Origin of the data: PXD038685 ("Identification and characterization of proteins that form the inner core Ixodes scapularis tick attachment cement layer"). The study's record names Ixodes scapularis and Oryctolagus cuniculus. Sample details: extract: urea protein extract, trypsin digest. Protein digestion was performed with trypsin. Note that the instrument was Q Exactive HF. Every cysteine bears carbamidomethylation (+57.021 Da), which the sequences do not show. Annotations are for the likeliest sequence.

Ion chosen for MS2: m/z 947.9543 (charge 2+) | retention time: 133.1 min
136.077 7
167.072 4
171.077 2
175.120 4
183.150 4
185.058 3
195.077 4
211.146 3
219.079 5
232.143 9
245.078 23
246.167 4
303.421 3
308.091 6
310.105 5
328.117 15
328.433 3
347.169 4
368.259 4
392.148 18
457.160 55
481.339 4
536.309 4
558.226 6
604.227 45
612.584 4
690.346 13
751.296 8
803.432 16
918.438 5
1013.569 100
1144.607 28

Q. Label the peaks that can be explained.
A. 175.12 (y1); 183.15 (int PI-CO); 195.08 (b2-H2O); 211.15 (int PI); 232.14 (y2); 245.08 (int DE); 310.11 (b3-H2O); 328.12 (b3); 347.17 (y3); 392.15 (int DEF); 457.16 (b4); 604.23 (b5); 690.35 (y6); 751.30 (b6); 803.43 (y7); 1013.57 (y9); 1144.61 (y10)

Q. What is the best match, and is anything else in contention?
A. [Gln->pyro-Glu]-QTDEFFMPIITELDGR
Estimated confidence: very high

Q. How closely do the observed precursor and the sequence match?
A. Theory gives m/z 947.9482; the error is then +6.4 ppm.

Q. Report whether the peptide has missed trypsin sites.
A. Zero.

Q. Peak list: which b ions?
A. b3, b4, b5 and b6.